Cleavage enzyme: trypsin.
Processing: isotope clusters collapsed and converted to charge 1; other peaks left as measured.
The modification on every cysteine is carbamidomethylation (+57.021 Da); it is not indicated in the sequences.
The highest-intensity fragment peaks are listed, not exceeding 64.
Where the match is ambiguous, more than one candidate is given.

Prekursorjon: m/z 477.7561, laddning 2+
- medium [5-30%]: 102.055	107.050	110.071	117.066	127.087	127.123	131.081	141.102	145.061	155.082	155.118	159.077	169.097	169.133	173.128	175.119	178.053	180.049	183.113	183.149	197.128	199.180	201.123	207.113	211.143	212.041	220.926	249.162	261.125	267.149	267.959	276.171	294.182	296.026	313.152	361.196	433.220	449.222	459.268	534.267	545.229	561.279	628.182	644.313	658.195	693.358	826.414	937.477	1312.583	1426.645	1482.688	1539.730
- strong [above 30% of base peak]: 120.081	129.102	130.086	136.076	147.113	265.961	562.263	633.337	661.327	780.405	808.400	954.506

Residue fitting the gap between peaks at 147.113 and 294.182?
The match is phenylalanine (F): gap 147.069, residue mass 147.068.

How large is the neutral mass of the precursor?
It is 953.498 Da, since (m/z − 1.00728) × 2 gives that value.

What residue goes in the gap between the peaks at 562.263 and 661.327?
They sit 99.064 apart, and that matches valine (V) (residue mass 99.068).

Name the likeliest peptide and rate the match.
RFEEVFK (firm, 98%)

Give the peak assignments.
immonium E: 102.055
immonium F: 120.081
y1-H2O: 129.102
y1-NH3: 130.086
y1: 147.113
y2-H2O: 276.171
y2: 294.182
b3: 433.220
a4: 534.267
b4: 562.263
a5: 633.337
b5: 661.327
a6: 780.405
b6: 808.400
parent: 954.506

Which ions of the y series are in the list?
y1 and y2.